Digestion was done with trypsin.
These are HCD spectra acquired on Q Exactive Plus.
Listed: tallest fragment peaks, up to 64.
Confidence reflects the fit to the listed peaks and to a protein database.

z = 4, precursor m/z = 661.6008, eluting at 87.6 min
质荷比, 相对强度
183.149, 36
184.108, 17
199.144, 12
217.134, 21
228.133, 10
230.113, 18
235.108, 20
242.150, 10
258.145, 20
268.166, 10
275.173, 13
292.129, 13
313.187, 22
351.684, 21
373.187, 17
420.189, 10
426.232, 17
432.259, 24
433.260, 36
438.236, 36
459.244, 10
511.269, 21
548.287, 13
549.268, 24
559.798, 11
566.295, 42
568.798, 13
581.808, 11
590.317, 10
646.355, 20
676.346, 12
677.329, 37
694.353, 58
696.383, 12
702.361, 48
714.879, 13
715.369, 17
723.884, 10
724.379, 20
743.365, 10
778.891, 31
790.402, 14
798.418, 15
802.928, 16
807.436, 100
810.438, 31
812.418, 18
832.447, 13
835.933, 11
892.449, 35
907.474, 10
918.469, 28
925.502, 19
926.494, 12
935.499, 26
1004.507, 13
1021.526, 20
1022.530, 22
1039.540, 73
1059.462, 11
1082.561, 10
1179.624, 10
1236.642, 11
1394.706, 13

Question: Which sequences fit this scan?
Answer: AGTPEKLDLNPIGTGPFQLQQYQK [0.99]

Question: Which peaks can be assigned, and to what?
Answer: LN internal = 228.133, b3 = 230.113, QL internal = 242.150, y2-NH3 = 258.145, PIG internal = 268.166, y2 = 275.173, QY internal = 292.129, PFQ internal = 373.187, QQY internal = 420.189, y3 = 438.236, b10-H2O++ = 511.269, y4-H2O = 548.287, y4-NH3 = 549.268, b11-H2O++ = 559.798, y4 = 566.295, b11++ = 568.798, y9-NH3++ = 581.808, y9++ = 590.317, y5-NH3 = 677.329, y5 = 694.353, b15-H2O++ = 723.884, b15-NH3++ = 724.379, y6-NH3 = 790.402, y14++ = 802.928, y6 = 807.436, b8 = 812.418, y7-NH3 = 918.469, b9 = 925.502, y7 = 935.499, b10-H2O = 1021.526, b10-NH3 = 1022.530, b10 = 1039.540, y8 = 1082.561, y9 = 1179.624, y10 = 1236.642, y12 = 1394.706

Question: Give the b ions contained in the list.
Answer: b3, b8, b9, b10 and b11.

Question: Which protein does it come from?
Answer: Dipeptide-binding protein (dppA, P23847), residues 197 to 220.

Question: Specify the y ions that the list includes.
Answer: y2, y3, y4, y5, y6, y7, y8, y9, y10, y12 and y14.